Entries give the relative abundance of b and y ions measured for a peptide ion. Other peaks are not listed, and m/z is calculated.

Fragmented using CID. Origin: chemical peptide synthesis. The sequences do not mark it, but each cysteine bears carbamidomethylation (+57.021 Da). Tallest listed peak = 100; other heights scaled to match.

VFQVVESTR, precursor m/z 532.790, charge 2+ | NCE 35
BEGIN PEAKS
175.119	8 [y1]
246.624	3 [y4^2]
247.144	34 [b2]
276.167	18 [y2]
296.158	5 [y5^2]
345.693	6 [y6^2]
363.199	39 [y3]
375.203	62 [b3]
409.722	54 [y7^2]
474.271	53 [b4]
483.256	23 [y8^2]
492.241	68 [y4]
573.340	38 [b5]
591.310	100 [y5]
690.378	91 [y6]
702.382	28 [b6]
789.414	9 [b7]
818.437	91 [y7]
890.462	4 [b8]
965.505	3 [y8]
END PEAKS

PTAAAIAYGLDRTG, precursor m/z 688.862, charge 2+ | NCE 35
BEGIN PEAKS
270.145	7 [b3]
333.188	7 [y3]
341.182	7 [b4]
391.196	2 [y7^2]
412.219	19 [b5]
426.714	3 [y8^2]
448.215	11 [y4]
483.256	7 [y9^2]
518.775	5 [y10^2]
525.303	23 [b6]
554.293	6 [y11^2]
561.299	13 [y5]
596.340	29 [b7]
600.822	46 [b12^2]
618.321	47 [y6]
640.336	7 [y13^2]
651.346	100 [b13^2]
759.404	25 [b8]
781.384	50 [y7]
816.425	8 [b9]
852.421	62 [y8]
929.509	9 [b10]
965.505	31 [y9]
1036.542	19 [y10]
1044.536	9 [b11]
1107.579	8 [y11]
1178.616	10 [y12]
1200.637	5 [b12]
1279.664	1 [y13]
END PEAKS

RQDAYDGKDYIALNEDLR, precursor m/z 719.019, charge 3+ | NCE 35
BEGIN PEAKS
288.203	27 [y2]
400.194	9 [b3]
403.230	3 [y3]
415.722	1 [y7^2]
471.231	7 [b4]
472.264	3 [y8^2]
525.236	15 [b9^2]
532.273	4 [y4]
606.768	18 [b10^2]
611.309	1 [y10^2]
634.294	26 [b5]
646.315	22 [y5]
663.310	15 [b11^2]
675.357	5 [y11^2]
698.828	12 [b12^2]
703.867	20 [y12^2]
749.321	34 [b6]
755.370	10 [b13^2]
759.400	29 [y6]
761.381	5 [y13^2]
806.343	12 [b7]
812.392	5 [b14^2]
830.437	62 [y7]
842.912	2 [y14^2]
876.913	5 [b15^2]
878.431	8 [y15^2]
934.438	100 [b8]
935.945	17 [y16^2]
943.521	20 [y8]
990.969	5 [b17^2]
999.974	2 [y17^2]
1049.465	5 [b9]
1106.584	12 [y9]
1212.528	1 [b10]
1221.611	8 [y10]
1325.612	1 [b11]
END PEAKS

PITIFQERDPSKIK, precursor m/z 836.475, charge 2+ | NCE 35
BEGIN PEAKS
312.192	2 [b3]
388.292	1 [y3]
425.276	1 [b4]
572.344	59 [b5]
642.833	2 [b11^2]
687.404	2 [y6]
700.403	1 [b6]
706.880	11 [b12^2]
731.407	6 [y12^2]
763.422	29 [b13^2]
843.505	3 [y7]
972.547	3 [y8]
985.547	3 [b8]
1100.606	100 [y9]
1247.674	3 [y10]
1284.658	2 [b11]
1412.753	3 [b12]
1461.806	1 [y12]
END PEAKS

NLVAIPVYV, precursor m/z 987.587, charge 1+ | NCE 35
BEGIN PEAKS
281.150	4 [y2]
327.203	6 [b3]
398.240	15 [b4]
477.271	100 [y4]
511.324	33 [b5]
590.355	7 [y5]
608.377	2 [b6]
661.392	5 [y6]
707.445	10 [b7]
760.460	1 [y7]
870.508	29 [b8]
END PEAKS

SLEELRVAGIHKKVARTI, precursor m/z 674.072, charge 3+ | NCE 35
BEGIN PEAKS
201.123	1 [b2]
330.166	2 [b3]
344.229	2 [y6^2]
389.251	3 [y3]
408.277	9 [y7^2]
414.235	2 [b7^2]
459.209	2 [b4]
460.288	15 [y4]
476.806	20 [y8^2]
478.264	4 [b9^2]
533.348	1 [y9^2]
534.806	1 [b10^2]
559.356	58 [y5]
561.859	8 [y10^2]
572.293	3 [b5]
597.378	25 [y11^2]
603.336	29 [b11^2]
646.912	12 [y12^2]
667.383	16 [b12^2]
687.451	100 [y6]
724.962	4 [y13^2]
728.394	4 [b6]
731.430	16 [b13^2]
780.965	6 [b14^2]
781.504	16 [y14^2]
815.546	54 [y7]
816.483	24 [b15^2]
827.462	4 [b7]
846.026	11 [y15^2]
894.534	2 [b16^2]
898.499	8 [b8]
910.547	27 [y16^2]
952.605	6 [y8]
955.521	14 [b9]
1068.605	69 [b10]
1205.664	19 [b11]
END PEAKS

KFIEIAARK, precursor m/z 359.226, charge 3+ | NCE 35
BEGIN PEAKS
147.113	2 [y1]
187.629	4 [y3^2]
223.148	15 [y4^2]
259.652	5 [b4^2]
276.171	1 [b2]
279.690	43 [y5^2]
303.214	15 [y2]
316.194	5 [b5^2]
344.211	23 [y6^2]
351.713	4 [b6^2]
374.251	24 [y3]
387.231	3 [b7^2]
389.255	4 [b3]
400.753	13 [y7^2]
445.288	50 [y4]
465.282	10 [b8^2]
474.287	100 [y8^2]
518.297	24 [b4]
558.372	4 [y5]
631.381	10 [b5]
687.415	4 [y6]
END PEAKS

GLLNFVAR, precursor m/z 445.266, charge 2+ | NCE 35
BEGIN PEAKS
171.113	26 [b2]
175.119	11 [y1]
246.156	42 [y2]
246.650	3 [y4^2]
284.197	30 [b3]
345.224	58 [y3]
360.214	85 [y6^2]
398.240	16 [b4]
416.756	4 [y7^2]
492.293	44 [y4]
545.308	21 [b5]
606.336	100 [y5]
644.377	13 [b6]
715.414	8 [b7]
719.420	75 [y6]
END PEAKS

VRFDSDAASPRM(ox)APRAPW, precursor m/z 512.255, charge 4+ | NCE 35
BEGIN PEAKS
205.097	2 [y1]
256.177	5 [b2]
302.150	4 [y2]
303.156	6 [b5^2]
313.674	2 [y5^2]
360.669	23 [b6^2]
366.527	6 [y9^3]
373.187	5 [y3]
396.188	76 [b7^2]
403.245	1 [b3]
419.217	19 [y11^3]
422.710	21 [y7^2]
431.706	42 [b8^2]
442.896	33 [y12^3]
450.547	4 [b12^3]
474.226	5 [b13^3]
475.222	40 [b9^2]
481.238	7 [y13^3]
500.761	44 [y8^2]
506.577	2 [b14^3]
518.272	7 [b4]
529.288	1 [y4]
549.287	100 [y9^2]
558.611	4 [b15^3]
582.290	17 [b16^3]
592.803	80 [y10^2]
597.614	2 [y16^3]
605.304	14 [b5]
614.641	38 [b17^3]
626.341	11 [y5]
628.322	77 [y11^2]
649.648	4 [y17^3]
663.840	51 [y12^2]
675.317	4 [b12^2]
720.331	26 [b6]
721.354	21 [y13^2]
764.870	2 [y14^2]
791.368	13 [b7]
844.413	2 [y7]
862.405	4 [b8]
END PEAKS